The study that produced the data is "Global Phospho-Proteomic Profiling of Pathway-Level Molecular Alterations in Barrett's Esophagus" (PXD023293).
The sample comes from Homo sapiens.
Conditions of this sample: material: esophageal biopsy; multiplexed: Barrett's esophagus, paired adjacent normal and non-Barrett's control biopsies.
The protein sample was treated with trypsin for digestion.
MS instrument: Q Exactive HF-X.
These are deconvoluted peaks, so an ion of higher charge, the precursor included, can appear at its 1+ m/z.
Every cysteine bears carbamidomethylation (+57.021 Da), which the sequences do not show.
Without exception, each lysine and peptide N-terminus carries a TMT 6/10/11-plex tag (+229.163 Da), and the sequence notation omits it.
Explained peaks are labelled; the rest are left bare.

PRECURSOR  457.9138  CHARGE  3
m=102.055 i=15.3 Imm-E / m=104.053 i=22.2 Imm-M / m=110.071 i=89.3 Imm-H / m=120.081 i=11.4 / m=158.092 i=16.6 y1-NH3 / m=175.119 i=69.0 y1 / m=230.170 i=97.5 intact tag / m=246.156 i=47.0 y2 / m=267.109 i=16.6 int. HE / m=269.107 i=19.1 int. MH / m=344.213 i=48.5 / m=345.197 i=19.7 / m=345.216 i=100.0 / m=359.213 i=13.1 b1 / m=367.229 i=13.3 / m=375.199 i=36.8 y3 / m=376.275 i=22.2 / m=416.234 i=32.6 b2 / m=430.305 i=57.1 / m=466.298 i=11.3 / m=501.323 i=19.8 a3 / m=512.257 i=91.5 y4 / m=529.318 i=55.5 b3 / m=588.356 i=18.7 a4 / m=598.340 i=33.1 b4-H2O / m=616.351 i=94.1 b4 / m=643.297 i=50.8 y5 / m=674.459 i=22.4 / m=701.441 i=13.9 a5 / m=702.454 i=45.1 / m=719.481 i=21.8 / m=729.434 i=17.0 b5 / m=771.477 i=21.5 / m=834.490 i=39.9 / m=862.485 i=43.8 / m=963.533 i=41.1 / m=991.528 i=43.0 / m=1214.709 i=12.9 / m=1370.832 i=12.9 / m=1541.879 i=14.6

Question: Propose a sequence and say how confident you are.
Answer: EGLSIMHEAR
Certainty: 99%

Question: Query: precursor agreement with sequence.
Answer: The computed m/z is 457.9133; the error is therefore +1.2 ppm.